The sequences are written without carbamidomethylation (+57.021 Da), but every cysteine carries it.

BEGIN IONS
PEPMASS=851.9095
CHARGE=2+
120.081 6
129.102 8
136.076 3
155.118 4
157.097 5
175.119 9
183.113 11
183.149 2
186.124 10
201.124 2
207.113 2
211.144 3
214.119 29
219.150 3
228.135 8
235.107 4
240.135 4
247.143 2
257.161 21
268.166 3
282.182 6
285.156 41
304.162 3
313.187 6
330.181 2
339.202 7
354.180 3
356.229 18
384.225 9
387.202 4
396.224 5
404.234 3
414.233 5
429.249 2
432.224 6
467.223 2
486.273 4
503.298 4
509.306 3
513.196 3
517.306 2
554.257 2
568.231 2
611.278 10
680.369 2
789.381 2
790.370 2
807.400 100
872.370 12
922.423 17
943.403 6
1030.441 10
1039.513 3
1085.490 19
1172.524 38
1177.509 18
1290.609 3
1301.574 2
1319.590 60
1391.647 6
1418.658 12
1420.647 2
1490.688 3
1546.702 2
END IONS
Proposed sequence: GVGAVFSYDPVGSYER (firm, 99%)
Elemental formula: C77H111N19O25
Precursor mass error: +2.7 ppm
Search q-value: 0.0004
Measured neutral mass: 1701.804 Da
Order not fixed by the main ion series: G1-V2, P10-V11
Ion assignments:
807.400	y7
1319.590	y11
285.156	b4
1172.524	y10
214.119	b3
257.161	a4
1085.490	y9
356.229	a5
922.423	y8
1418.658	y12
611.278	y5
186.124	a3
384.225	b5
175.119	y1
228.135	VGA internal
129.102	a2
120.081	immonium F
157.097	b2
235.107	FS internal
219.150	VF-28 internal
136.076	immonium Y
513.196	FSYD internal
304.162	y2
467.223	y3
790.370	y7-17
247.143	VF internal
1301.574	y11-18
554.257	y4
207.113	FS-28 internal

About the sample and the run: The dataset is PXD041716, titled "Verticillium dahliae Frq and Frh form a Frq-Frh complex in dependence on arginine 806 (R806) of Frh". Organism(s): Verticillium dahliae JR2. Sample details: strain: JR2; material: mycelium; medium: simulated xylem medium; time: 2 days; extract: GFP pull-down eluate. Digestion: trypsin. The measurements were made on Q Exactive HF. Charge deconvolution was applied to those fragments whose charge was readable.